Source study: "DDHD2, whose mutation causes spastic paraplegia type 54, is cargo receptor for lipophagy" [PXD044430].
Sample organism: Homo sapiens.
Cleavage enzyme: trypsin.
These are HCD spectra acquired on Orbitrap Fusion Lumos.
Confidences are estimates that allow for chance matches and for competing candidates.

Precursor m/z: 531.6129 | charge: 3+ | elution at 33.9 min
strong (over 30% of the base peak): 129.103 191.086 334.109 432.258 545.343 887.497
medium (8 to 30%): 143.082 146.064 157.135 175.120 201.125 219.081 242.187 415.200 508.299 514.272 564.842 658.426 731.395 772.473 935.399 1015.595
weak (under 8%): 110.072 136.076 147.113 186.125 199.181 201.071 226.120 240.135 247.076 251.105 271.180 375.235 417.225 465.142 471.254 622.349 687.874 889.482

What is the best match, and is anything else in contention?
MSMDLKN[Deamidated]NLLGSLR [95%]

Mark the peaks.
175.120 = y1+, 191.086 = a2+, 201.071 = b2-H2O+, 201.125 = internal SL, 219.081 = b2+, 242.187 = internal LK, 247.076 = internal MD, 271.180 = y2-NH3+, 334.109 = internal SMD, 375.235 = y3+, 432.258 = y4+, 465.142 = b4+, 471.254 = internal LKN[Deamidated]N, 508.299 = y9++, 545.343 = y5+, 564.842 = y10++, 622.349 = y11++, 658.426 = y6+, 687.874 = y12++, 731.395 = y13++, 772.473 = y7+, 887.497 = y8+, 935.399 = b8+, 1015.595 = y9+